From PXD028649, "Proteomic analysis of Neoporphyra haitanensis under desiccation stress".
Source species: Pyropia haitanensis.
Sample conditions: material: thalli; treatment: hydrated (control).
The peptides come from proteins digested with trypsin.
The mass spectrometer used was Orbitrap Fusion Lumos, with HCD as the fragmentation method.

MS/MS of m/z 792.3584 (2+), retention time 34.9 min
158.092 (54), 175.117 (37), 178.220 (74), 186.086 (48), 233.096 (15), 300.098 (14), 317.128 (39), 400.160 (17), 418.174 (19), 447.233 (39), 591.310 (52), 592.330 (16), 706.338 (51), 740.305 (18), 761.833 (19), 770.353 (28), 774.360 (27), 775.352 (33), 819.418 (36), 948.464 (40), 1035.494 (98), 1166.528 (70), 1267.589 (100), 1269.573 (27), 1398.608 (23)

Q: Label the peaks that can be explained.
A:
- y1 +R, 175.117
- y5, 591.310
- y6 +D, 706.338
- y7 +I, 819.418
- y8 +E, 948.464
- y9 +S, 1035.494
- y10 +M, 1166.528
- y11 +T, 1267.589
- y12 +M, 1398.608
- b2 +NA, 186.086
- b3 +M, 317.128
- b4 +T, 418.174
- b3-NH3, 300.098
- b4-H2O, 400.160
- a2, 158.092
- MT internal, 233.096

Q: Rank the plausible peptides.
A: {"NAMTMSEIDTSIDR": "99%"}